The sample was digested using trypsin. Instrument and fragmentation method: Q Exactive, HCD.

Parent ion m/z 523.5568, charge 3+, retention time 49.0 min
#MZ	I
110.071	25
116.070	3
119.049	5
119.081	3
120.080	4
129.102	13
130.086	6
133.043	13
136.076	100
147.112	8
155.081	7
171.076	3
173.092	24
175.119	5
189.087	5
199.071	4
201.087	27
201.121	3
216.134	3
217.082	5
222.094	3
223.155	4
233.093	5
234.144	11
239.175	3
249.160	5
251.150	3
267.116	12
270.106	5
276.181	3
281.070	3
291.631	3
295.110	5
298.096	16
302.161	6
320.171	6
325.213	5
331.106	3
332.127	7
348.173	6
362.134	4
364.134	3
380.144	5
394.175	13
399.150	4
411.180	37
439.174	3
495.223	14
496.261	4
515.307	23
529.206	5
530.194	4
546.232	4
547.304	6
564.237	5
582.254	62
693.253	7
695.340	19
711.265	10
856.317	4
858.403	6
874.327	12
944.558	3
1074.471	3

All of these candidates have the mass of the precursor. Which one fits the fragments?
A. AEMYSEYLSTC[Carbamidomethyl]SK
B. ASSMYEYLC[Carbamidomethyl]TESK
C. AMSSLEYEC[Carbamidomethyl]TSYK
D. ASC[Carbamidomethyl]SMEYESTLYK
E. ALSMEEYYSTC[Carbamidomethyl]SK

Choose A, AEMYSEYLSTC[Carbamidomethyl]SK. Matched b and y fragment ions: 14 for A, 2 for B, 2 for C, 1 for D and 6 for E.

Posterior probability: 0.99
Marked peaks:
y1-H2O: 129.102
y1-NH3: 130.086
immonium C(cam): 133.043
immonium Y: 136.076
y1: 147.112
int ST-H2O: 171.076
a2: 173.092
int ST: 189.087
int SE-H2O: 199.071
b2: 201.087
int LS: 201.121
y2-H2O: 216.134
int SE: 217.082
y2: 234.144
int MY-CO: 267.116
y5^2: 291.631
int MY: 295.110
b3: 332.127
y6^2: 348.173
int YSE-H2O: 362.134
int YSE: 380.144
y3: 394.175
y4: 495.223
y5: 582.254
b6-H2O: 693.253
y6: 695.340
b6: 711.265
b7-H2O: 856.317
y7: 858.403
b7: 874.327
y9: 1074.471